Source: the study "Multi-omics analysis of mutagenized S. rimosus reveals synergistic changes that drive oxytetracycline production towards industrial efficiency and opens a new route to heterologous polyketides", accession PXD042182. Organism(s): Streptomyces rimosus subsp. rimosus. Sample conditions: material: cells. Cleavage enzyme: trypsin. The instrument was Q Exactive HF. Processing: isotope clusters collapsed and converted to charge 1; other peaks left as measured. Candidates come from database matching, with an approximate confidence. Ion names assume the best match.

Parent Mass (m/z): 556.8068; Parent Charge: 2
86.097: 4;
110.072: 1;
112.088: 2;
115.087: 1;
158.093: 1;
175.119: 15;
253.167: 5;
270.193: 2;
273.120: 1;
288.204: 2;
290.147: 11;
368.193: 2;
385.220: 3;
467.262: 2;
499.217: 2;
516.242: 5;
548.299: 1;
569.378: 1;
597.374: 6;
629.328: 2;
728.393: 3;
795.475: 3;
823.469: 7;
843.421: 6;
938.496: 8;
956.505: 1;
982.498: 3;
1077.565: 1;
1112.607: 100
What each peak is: 175.119 (y(1) +R), 290.147 (y(2) +D), 516.242 (y(4) +PE), 629.328 (y(5) +L), 728.393 (y(6) +V), 843.421 (y(7) +D), 270.193 (b(2) +LR), 385.220 (b(3) +D), 597.374 (b(5) +VL), 823.469 (b(7) +PE), 938.496 (b(8) +D), 158.093 (y(1)-NH3), 273.120 (y(2)-NH3), 499.217 (y(4)-NH3), 982.498 (y(8)-NH3), 253.167 (b(2)-NH3), 368.193 (b(3)-NH3), 467.262 (b(4)-NH3), 569.378 (a(5)), 795.475 (a(7)), 548.299 (p-NH3^2), 1112.607 (p), 86.097 (Imm-L/I), 112.088 (Imm-R-NH3)
Rank 1: LRDVLPEDR [high]
Mods: none
Molecular formula: C47H81N15O16
Theoretical neutral mass: 1111.5986 Da
Matched intensity: 97%
Bonds covered: 6 of 8
Observed mass: 1111.599 Da
Order not fixed by the main ion series: L1-R2, P6-E7